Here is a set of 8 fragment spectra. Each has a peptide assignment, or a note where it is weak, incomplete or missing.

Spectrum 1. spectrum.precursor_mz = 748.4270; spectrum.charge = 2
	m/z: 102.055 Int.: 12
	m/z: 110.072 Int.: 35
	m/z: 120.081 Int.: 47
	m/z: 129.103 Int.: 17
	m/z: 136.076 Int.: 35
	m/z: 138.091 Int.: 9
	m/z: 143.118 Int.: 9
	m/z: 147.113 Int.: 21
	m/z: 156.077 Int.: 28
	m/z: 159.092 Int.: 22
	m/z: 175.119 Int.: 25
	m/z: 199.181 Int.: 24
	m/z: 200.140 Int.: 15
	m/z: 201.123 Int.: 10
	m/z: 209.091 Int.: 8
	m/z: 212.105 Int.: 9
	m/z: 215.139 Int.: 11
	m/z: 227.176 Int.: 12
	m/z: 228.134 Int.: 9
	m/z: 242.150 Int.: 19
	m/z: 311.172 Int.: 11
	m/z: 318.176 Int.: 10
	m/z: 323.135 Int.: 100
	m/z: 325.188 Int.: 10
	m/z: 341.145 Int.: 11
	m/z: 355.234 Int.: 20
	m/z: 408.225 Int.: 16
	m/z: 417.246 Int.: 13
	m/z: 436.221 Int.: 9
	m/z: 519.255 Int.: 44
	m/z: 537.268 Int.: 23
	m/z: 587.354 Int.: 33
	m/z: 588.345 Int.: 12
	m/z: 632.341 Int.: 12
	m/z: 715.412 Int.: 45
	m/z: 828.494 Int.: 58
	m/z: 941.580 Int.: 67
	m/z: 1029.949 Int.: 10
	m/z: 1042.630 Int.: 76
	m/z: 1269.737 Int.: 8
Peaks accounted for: 102.06 -> a1; 175.12 -> y1; 199.18 -> internal-LL-CO; 200.14 -> internal-NL-CO; 209.09 -> b2-H2O; 212.11 -> internal-PN; 215.14 -> internal-LT; 227.18 -> internal-LL; 228.13 -> internal-NL; 242.15 -> internal-LQ; 318.18 -> y2; 323.14 -> b3-H2O; 325.19 -> internal-PNL; 341.15 -> b3; 355.23 -> internal-LLQ; 417.25 -> y3; 436.22 -> b4-H2O; 537.27 -> b5-H2O; 587.35 -> y5; 715.41 -> y6; 828.49 -> y7; 941.58 -> y8; 1042.63 -> y9; 1269.74 -> y11
Best candidate: EPNLTLLQGIVE[Methyl]R (fairly high)
Mods: methylation on E12; Chemical formula: C66H114N18O21

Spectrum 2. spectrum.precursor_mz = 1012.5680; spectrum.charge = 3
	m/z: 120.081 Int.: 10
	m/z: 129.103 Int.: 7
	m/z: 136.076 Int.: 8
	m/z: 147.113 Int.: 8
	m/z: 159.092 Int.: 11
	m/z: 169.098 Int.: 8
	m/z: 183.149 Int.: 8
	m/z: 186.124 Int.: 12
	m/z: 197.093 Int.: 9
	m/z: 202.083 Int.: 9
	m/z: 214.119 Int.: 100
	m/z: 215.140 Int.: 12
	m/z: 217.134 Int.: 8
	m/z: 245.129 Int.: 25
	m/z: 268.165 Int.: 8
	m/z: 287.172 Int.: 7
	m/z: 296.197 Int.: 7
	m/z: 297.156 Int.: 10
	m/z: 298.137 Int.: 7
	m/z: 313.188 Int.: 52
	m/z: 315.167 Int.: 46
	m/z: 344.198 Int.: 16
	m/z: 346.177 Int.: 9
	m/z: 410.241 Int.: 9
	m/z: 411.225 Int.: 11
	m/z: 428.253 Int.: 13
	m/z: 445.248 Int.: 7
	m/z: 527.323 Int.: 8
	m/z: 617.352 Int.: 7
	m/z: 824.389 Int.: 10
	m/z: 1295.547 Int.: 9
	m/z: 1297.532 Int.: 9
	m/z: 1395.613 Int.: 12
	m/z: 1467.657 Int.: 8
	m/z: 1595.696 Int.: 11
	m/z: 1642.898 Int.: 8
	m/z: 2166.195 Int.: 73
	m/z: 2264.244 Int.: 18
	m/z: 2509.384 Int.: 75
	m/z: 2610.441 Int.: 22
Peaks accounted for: 120.08 -> immonium F; 129.10 -> y1-H2O; 147.11 -> y1; 169.10 -> internal-PA; 186.12 -> a2; 197.09 -> b2-NH3; 214.12 -> b2; 215.14 -> internal-LT; 217.13 -> internal-PF-CO; 245.13 -> internal-PF; 268.17 -> internal-VPA; 313.19 -> b3; 344.20 -> internal-PFV; 346.18 -> internal-TPF; 411.23 -> internal-PAEL; 428.25 -> internal-NVLT; 445.25 -> internal-TPFV; 527.32 -> b5; 617.35 -> y5; 1642.90 -> y14; 2166.20 -> y19; 2509.38 -> y22; 2610.44 -> y23
Best candidate: VNVLTPFVPAELIGEDKIE[Methyl]QLVLEEVK (very low); else VNVLTPFVPAELIGE[Methyl]DKIEQLVLEEVK (very low); else VNVLTPFVPAELIGED[Methyl]KIEQLVLEEVK (very low)

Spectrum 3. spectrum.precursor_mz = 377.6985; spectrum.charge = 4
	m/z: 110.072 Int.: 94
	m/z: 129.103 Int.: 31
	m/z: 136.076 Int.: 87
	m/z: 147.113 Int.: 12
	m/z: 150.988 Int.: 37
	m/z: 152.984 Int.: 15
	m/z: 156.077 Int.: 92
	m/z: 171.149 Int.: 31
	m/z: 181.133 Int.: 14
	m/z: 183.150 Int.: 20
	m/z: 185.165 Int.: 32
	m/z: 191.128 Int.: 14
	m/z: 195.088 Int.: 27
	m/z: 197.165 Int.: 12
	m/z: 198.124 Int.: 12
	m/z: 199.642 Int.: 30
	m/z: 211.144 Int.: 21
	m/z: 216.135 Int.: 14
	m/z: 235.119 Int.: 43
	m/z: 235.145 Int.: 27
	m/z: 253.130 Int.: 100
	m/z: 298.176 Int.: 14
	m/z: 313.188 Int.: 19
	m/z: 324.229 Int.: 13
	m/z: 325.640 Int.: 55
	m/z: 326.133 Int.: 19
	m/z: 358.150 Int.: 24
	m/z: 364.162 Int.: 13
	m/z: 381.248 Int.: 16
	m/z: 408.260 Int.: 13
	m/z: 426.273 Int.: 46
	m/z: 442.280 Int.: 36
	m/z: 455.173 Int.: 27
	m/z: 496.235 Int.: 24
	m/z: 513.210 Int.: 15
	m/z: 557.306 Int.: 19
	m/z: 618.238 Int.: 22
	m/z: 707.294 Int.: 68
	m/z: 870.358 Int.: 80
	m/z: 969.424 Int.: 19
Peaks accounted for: 110.07 -> immonium H; 136.08 -> immonium Y; 156.08 -> y1; 183.15 -> internal-PI-CO; 195.09 -> internal-GH; 198.12 -> b2-H2O; 211.14 -> internal-PI; 216.14 -> b2; 235.12 -> y2-H2O; 253.13 -> y2; 298.18 -> internal-SPI; 313.19 -> b3; 324.23 -> internal-PIL; 325.64 -> y5 2+; 358.15 -> internal-YGH; 364.16 -> y3-H2O; 408.26 -> b4-H2O; 426.27 -> b4; 455.17 -> internal-GHME; 513.21 -> y4; 707.29 -> y6; 870.36 -> y7; 969.42 -> y8
Best candidate: KSPILVYGHMEPH (high)
Mods: none; Chemical formula: C69H106N18O18S

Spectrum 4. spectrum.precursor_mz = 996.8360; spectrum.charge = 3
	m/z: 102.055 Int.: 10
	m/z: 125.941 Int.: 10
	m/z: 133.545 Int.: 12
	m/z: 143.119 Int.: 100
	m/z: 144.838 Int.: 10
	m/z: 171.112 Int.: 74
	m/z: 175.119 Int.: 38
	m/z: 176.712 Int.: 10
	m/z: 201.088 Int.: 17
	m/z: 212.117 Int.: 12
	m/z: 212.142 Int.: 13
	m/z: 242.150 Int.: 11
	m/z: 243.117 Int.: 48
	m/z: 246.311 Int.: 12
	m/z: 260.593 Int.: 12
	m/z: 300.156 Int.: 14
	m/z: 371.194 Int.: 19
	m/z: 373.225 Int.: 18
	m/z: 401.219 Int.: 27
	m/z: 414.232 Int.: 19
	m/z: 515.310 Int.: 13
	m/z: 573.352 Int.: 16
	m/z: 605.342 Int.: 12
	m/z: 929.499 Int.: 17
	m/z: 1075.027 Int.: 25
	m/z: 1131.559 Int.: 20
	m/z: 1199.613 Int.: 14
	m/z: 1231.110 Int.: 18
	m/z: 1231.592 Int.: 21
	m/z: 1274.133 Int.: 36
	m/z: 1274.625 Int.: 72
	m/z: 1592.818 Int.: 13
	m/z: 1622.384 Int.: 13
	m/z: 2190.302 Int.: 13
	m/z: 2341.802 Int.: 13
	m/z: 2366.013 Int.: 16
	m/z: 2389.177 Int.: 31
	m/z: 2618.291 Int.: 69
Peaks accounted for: 102.06 -> immonium E; 143.12 -> a2; 171.11 -> b2; 175.12 -> y1; 201.09 -> internal-EA; 242.15 -> internal-QL; 300.16 -> b3; 371.19 -> b4; 573.35 -> y4; 1274.13 -> y22 2+; 1274.63 -> y22 2+ M+1; 1592.82 -> b16-NH3; 2389.18 -> y20; 2618.29 -> y23
Best candidate: GLEAASAQLEVIQIEGQAADYE[Methyl]DRIER (very low); else GLEAASAQLE[Methyl]VIQIEGQAADYEDRIER (very low); else GLEAASAQLEVIQIE[Methyl]GQAADYEDRIER (very low); else GLEAASAQLEVIQIEGQAADYED[Methyl]RIER (very low)

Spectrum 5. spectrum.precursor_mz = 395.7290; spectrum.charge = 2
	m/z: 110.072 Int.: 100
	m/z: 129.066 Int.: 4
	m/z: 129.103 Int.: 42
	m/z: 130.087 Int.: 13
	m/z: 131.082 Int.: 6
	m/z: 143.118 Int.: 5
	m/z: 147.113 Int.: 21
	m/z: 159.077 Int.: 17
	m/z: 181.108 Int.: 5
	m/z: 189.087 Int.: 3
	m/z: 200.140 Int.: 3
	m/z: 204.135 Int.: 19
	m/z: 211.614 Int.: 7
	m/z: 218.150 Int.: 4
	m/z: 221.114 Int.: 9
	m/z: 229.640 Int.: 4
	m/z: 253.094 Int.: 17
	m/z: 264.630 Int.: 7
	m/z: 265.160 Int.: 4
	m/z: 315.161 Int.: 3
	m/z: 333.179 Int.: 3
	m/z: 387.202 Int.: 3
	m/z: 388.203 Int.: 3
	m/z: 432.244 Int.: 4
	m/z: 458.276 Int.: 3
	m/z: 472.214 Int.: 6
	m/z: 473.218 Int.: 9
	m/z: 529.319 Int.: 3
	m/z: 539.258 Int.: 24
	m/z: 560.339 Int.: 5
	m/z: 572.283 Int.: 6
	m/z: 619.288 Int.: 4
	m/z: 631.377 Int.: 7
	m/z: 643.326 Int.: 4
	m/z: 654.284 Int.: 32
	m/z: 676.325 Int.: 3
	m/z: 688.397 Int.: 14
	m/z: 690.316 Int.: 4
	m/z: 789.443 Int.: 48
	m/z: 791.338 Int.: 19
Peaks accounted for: 129.10 -> y1-H2O; 130.09 -> y1-NH3; 131.08 -> a2; 147.11 -> y1; 159.08 -> b2; 204.14 -> y2; 315.16 -> y3-H2O; 333.18 -> y3; 432.24 -> y4; 560.34 -> y5; 631.38 -> y6; 688.40 -> y7; 789.44 -> parent
Best candidate: TGAKVEGK picked at isotope +1 (high)
Mods: none; Chemical formula: C33H60N10O12

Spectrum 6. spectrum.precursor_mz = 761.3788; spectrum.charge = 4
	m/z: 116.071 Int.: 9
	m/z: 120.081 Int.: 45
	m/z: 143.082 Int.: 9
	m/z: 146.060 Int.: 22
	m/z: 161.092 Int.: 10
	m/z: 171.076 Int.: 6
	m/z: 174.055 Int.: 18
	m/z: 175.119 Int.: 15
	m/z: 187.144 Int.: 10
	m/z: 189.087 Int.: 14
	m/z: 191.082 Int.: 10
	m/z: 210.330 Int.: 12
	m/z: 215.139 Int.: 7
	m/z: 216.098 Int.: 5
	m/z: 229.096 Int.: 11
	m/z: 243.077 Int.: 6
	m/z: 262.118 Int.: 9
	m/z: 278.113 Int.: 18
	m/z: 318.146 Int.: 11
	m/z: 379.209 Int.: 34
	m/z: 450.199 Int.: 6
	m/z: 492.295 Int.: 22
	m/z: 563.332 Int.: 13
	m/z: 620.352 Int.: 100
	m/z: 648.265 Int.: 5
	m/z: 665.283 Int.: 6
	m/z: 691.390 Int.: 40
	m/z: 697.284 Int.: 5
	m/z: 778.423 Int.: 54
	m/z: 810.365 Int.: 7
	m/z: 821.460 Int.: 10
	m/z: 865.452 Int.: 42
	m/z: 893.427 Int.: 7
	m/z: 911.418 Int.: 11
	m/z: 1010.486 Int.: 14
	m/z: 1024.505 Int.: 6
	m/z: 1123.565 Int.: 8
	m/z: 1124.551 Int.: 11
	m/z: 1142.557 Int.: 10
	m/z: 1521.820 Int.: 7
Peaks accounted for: 120.08 -> immonium F; 161.09 -> a2; 171.08 -> b2-H2O; 175.12 -> y1; 187.14 -> internal-TI-CO; 189.09 -> b2; 215.14 -> internal-TI; 216.10 -> internal-NT; 262.12 -> internal-FN; 278.11 -> internal-SW[Trp->Kynurenin]; 318.15 -> b3-H2O; 379.21 -> y3; 450.20 -> b4; 492.30 -> y4; 563.33 -> y5; 620.35 -> y6; 648.27 -> b6-NH3; 665.28 -> b6; 691.39 -> y7; 778.42 -> y8; 865.45 -> y9; 1024.51 -> y20-NH3 2+; 1124.55 -> y11-H2O; 1142.56 -> y11
Best candidate: STFNNTIVTITDTHGNAISW[Trp->Kynurenin]SSAGALGFR (low)

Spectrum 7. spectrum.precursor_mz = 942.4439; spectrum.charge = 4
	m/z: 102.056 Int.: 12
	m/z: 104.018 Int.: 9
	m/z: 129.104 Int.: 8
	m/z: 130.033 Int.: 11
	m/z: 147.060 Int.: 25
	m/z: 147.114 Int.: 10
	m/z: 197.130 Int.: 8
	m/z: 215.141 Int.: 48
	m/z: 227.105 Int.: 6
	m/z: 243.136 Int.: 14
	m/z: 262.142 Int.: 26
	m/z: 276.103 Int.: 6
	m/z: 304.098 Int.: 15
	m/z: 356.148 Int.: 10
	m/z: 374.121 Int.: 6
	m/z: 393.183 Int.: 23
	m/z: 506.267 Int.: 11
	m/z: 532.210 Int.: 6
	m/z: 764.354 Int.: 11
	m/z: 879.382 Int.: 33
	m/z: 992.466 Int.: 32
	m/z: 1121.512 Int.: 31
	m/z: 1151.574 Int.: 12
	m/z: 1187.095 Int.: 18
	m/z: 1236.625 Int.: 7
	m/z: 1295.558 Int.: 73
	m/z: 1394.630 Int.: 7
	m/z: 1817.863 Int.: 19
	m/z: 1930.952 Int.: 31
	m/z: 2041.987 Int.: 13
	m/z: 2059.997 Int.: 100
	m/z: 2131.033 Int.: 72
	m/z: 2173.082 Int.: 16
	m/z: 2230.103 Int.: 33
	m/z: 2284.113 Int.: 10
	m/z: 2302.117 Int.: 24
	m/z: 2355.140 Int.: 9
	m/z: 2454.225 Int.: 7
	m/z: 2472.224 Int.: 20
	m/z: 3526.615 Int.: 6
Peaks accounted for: 102.06 -> a1; 129.10 -> y1-H2O; 147.11 -> y1; 215.14 -> a2; 227.11 -> internal-PE; 243.14 -> b2; 262.14 -> y2; 276.10 -> internal-C[+71.0371]E-CO; 304.10 -> internal-C[+71.0371]E; 356.15 -> internal-PEE; 374.12 -> internal-DEE; 393.18 -> y3; 506.27 -> y4; 532.21 -> internal-C[+71.0371]ELD; 764.35 -> y6; 879.38 -> y7; 992.47 -> y8; 1121.51 -> y9; 1151.57 -> b19 2+; 1187.10 -> b20 2+; 1236.63 -> b21 2+; 1295.56 -> y10; 1394.63 -> y11; 2041.99 -> b17-H2O; 2060.00 -> b17; 2173.08 -> b18; 2284.11 -> b19-H2O; 2302.12 -> b19; 2355.14 -> b20-H2O; 2454.23 -> b21-H2O; 2472.22 -> b21
Best candidate: EIPEEYKEQAEELRN[+0.9840]SLIEAVC[+71.0371]ELDEELMDK (low); else EIPEEYKEQ[+0.9840]AEELRNSLIEAVC[+71.0371]ELDEELMDK (very low)

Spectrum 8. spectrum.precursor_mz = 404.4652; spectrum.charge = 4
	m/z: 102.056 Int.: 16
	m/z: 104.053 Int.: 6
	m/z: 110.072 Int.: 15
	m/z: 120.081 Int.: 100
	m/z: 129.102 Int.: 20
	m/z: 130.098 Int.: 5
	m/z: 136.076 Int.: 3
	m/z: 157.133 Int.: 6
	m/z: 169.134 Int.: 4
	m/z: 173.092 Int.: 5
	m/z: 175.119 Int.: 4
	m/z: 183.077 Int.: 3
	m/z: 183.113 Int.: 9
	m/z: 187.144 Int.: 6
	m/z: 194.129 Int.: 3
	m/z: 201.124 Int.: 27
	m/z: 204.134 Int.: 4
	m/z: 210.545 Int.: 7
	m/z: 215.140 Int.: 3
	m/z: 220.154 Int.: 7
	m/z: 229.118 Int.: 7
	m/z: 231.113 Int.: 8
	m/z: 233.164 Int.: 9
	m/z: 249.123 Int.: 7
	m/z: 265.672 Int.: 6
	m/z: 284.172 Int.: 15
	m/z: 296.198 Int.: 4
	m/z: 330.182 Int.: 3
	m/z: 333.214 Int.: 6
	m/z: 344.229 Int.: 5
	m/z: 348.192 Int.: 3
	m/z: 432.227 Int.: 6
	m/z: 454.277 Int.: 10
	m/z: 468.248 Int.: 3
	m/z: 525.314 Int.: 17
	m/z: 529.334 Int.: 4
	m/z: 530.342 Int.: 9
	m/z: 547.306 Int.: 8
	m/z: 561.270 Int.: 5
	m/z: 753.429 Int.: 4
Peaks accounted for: 102.06 -> immonium E; 104.05 -> immonium M; 110.07 -> immonium H; 129.10 -> y1-H2O; 284.17 -> y2; 432.23 -> b4; 454.28 -> y4; 468.25 -> y9-H2O 2+; 525.31 -> y5; 561.27 -> b5; 753.43 -> y7
Best candidate: KTAMEVEADIAGIHK picked at isotope +2 (fairly high)
Mods: none; Chemical formula: C69H117N19O23S

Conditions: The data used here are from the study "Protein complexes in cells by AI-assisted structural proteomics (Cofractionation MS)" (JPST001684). The analysed material came from Bacillus subtilis subsp. subtilis str. 168. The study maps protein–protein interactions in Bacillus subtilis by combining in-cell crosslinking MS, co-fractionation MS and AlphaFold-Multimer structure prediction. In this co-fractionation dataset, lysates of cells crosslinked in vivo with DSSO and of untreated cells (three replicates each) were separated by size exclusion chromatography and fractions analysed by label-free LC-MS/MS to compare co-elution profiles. For digestion, trypsin was used. Spectra were acquired on Q Exactive.